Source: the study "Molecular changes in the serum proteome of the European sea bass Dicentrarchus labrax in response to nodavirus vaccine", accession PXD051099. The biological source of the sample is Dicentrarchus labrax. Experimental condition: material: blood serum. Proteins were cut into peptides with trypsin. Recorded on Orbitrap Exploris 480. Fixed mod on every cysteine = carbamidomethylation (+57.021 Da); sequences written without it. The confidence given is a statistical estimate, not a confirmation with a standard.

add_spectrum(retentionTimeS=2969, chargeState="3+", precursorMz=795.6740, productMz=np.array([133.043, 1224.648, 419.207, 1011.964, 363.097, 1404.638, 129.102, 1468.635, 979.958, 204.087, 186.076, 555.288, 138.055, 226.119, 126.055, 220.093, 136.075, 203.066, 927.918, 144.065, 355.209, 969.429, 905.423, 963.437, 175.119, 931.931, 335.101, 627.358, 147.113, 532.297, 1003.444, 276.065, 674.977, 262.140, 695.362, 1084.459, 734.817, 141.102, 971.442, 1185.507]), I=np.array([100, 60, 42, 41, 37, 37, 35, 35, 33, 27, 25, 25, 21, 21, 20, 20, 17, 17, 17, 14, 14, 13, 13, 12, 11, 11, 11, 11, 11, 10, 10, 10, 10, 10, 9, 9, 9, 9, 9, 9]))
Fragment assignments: 133.043 Imm-C(cam), 136.075 Imm-Y, 175.119 y(1)+, 203.066 b(2)+, 226.119 internal PAG, 335.101 a(3)+, 355.209 y(3)-CH4SO+, 363.097 b(3)+, 419.207 y(3)+, 532.297 y(4)+, 555.288 internal PAGSNK, 674.977 y(17)+++, 695.362 y(5)+, 734.817 y(11)++, 927.918 y(15)++, 963.437 y(16)++, 969.429 y(7)+, 979.958 y(17)-CH4SO++, 1003.444 y(17)-NH3++, 1011.964 y(17)++, 1084.459 y(8)+, 1185.507 y(9)+, 1404.638 y(11)-CH4SO+, 1468.635 y(11)+
Assignment: SDCPAGSNKPWTDCNYLPM(+15.99)R
Estimated confidence: 0.99
Theoretical neutral mass: 2383.9984 Da
Precursor mass error: +0.7 ppm
Explained intensity: 64%
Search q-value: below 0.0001
Protein match: Cystatin kininogen-type domain-containing protein (kng1, A0A8P4KQN8)
Protein's organism: Dicentrarchus labrax
Neutral mass: 2384.000 Da
Order not shown by the fragments: S1-D2, G6-K9, P10-W11, C14-N15, P18-M19